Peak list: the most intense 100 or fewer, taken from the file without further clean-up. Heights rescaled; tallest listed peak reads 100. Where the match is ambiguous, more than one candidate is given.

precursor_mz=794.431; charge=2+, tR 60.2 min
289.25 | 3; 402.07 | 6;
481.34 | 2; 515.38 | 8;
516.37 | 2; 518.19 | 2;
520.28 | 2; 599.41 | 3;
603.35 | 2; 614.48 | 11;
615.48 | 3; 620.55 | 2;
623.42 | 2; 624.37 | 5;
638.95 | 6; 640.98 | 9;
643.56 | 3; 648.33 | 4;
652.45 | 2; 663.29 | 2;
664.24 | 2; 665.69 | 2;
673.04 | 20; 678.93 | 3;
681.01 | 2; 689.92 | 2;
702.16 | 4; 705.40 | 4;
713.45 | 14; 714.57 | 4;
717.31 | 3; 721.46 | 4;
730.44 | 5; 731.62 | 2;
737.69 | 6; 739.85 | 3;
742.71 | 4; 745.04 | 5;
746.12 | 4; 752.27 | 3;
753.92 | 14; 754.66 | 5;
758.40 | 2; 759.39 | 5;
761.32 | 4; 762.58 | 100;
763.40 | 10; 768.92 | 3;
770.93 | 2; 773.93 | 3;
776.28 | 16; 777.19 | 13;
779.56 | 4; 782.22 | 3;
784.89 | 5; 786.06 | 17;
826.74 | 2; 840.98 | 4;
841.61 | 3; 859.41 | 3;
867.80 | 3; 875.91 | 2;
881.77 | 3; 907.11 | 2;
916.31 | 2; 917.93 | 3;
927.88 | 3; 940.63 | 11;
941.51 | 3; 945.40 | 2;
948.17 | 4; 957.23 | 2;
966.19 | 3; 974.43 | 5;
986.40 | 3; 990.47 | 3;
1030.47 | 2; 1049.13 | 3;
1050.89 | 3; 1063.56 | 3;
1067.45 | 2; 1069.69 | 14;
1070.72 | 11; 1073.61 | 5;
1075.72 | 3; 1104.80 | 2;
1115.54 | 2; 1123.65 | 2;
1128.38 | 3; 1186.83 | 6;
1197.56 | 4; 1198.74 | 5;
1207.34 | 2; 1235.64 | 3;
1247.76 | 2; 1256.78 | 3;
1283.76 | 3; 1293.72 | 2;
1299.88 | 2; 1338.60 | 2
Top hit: NEM(ox)KENIVVLLGGR (secure, 99%)
PTMs: oxidation on M3
Calculated mass: 1586.8450 Da
Explained intensity: 42%
Bond coverage: 8 of 13
Precursor neutral mass: 1586.847 Da
Residues the ladder does not order: N1-E2, M3-K4, G12-R14
Assigned peaks: y(3) = 289.25 | y(5) = 515.38 | y(5) 13C = 516.37 | y(6) = 614.48 | y(6) 13C = 615.48 | b(5) = 648.33 | y(12)(2+) = 673.04 | y(7) = 713.45 | y(7) 13C = 714.57 | b(6) = 762.58 | b(6) 13C = 763.40 | y(9) = 940.63 | y(9) 13C = 941.51 | b(8) = 974.43 | y(10) = 1069.69 | y(10) 13C = 1070.72 | b(9) = 1073.61

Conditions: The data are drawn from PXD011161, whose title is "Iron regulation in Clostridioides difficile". Sample species: Clostridioides difficile 050-P50-2011. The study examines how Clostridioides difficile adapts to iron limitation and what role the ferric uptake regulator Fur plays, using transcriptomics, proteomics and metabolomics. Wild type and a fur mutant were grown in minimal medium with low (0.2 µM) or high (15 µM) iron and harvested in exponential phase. Experimental condition: material: cells (cytoplasmic proteome); genotype: wild type; treatment: high iron; dose: 15 µM iron; time: exponential growth phase; medium: Clostridium difficile minimal medium (CDMM). Proteins were cut into peptides with trypsin. MS2 spectra: CID, acquired on LTQ Orbitrap Elite. Fragments were measured at unit resolution, so match them within 0.5 m/z.